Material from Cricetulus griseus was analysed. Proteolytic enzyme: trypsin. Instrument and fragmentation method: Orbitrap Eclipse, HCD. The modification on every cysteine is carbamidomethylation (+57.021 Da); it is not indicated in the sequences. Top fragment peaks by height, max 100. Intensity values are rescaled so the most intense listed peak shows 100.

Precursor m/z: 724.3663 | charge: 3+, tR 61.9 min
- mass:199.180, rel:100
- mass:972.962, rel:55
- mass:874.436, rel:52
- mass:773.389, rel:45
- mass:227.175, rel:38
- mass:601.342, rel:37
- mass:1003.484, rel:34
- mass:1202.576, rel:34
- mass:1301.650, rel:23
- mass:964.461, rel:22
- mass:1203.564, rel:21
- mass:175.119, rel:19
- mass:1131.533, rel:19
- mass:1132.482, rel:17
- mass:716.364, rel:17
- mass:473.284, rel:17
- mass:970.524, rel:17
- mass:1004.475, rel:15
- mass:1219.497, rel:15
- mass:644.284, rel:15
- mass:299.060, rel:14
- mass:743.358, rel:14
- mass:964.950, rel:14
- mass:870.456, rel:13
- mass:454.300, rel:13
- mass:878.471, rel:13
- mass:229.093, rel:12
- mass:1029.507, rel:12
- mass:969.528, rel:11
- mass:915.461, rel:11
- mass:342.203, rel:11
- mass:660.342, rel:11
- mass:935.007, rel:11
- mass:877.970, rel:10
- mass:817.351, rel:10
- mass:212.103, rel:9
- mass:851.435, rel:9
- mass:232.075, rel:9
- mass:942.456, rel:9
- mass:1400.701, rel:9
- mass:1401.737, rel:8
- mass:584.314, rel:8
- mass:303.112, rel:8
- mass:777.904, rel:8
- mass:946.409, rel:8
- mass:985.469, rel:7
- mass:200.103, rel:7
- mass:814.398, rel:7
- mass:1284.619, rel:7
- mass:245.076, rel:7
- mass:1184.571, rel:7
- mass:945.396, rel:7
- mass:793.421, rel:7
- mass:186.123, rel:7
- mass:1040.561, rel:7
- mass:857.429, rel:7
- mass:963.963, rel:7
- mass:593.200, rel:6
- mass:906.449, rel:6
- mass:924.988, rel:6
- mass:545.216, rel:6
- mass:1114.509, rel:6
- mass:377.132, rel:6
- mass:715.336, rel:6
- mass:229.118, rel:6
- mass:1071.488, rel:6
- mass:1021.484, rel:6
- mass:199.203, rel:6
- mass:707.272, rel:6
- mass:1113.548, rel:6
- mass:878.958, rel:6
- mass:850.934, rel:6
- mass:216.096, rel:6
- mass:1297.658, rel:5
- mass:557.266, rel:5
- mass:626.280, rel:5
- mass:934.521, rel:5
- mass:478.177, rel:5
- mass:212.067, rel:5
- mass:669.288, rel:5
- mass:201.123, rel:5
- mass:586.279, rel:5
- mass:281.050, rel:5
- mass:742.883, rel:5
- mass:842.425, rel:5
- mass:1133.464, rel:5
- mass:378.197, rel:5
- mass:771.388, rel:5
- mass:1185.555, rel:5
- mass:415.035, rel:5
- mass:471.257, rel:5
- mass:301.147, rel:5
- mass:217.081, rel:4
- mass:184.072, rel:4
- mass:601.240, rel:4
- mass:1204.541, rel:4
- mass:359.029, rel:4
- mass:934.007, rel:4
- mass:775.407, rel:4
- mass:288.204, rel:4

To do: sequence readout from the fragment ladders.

For the precursor at m/z 724.3663 in charge state 3+, the neutral mass is 2170.077 Da.

y-ion series, C-terminus onward, starting at 19.018 (water plus a proton):
y1 175.119: +156.101 = R
y2 288.204: +113.085 = L/I
y4 473.284: +185.080 = perhaps A + N, or G + Q (order unknown)
y5 601.342: +128.058 = Q
y6 716.364: +115.022 = D
y7 773.389: +57.025 = G
y8 874.436: +101.047 = T
y9 1003.484: +129.048 = E
y10 1131.533: +128.049 = Q
y11 1202.576: +71.043 = A
y12 1301.650: +99.074 = V
y13 1400.701: +99.051 = V
Gap between the last y ion and the whole peptide (MH+): 770.38 = unidentified residues

The b series is read from the N-terminus and starts from a proton (1.007):
b2 227.175: +226.168 = possibly L/I + L/I
b3 342.203: +115.028 = D
b5 586.279: +244.076 = perhaps D + E, or M(+15.99) + P (order unknown)
b7 771.388: +185.109 = perhaps G + K (order unknown)
b8 870.456: +99.068 = V
b9 969.528: +99.072 = V
b10 1040.561: +71.033 = A
b12 1297.658: +257.097 = perhaps A + W, or C(+57.02) + P, or E + Q (order unknown)

From these steps alone: (226.168 Da)D(244.076 Da)(185.109 Da)VVAQETGDQ(185.080 Da)LR. L is written for L/I.

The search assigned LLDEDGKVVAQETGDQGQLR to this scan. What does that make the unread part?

The gap of 226.168 is LL, calculated 226.168.
The gap of 244.076 is ED, calculated 244.070.
The gap of 185.109 is GK, calculated 185.116.
The gap of 185.080 is GQ, calculated 185.080.
Its calculated mass is 2170.087 Da, and the precursor gives 2170.077.

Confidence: near certain, 99%
Ions assigned: y1+ 175.119; internal GK 186.123; a2+ 199.180; internal AQ 200.103; internal LD-CO 201.123; internal DE-CO 217.081; b2+ 227.175; internal LD 229.118; internal DE 245.076; y2+ 288.204; b3+ 342.203; y7-H2O++ 378.197; y4+ 473.284; y10-H2O++ 557.266; y5-NH3+ 584.314; b5+ 586.279; y5+ 601.342; y6+ 716.364; b7+ 771.388; y7+ 773.389; y15++ 793.421; y16-NH3++ 842.425; y16++ 850.934; y16++ M+1 851.435; b8+ 870.456; y8+ 874.436; y17-H2O++ 906.449; y17++ 915.461; b18++ 942.456; y18-H2O++ 963.963; y18-NH3++ 964.461; b9+ 969.528; y18++ 972.962; y9-H2O+ 985.469; y9+ 1003.484; y19++ 1029.507; b10+ 1040.561; y10-H2O+ 1113.548; y10-NH3+ 1114.509; y10+ 1131.533; y11-H2O+ 1184.571; y11-NH3+ 1185.555; y11+ 1202.576; y12-NH3+ 1284.619; b12+ 1297.658; y12+ 1301.650; y13+ 1400.701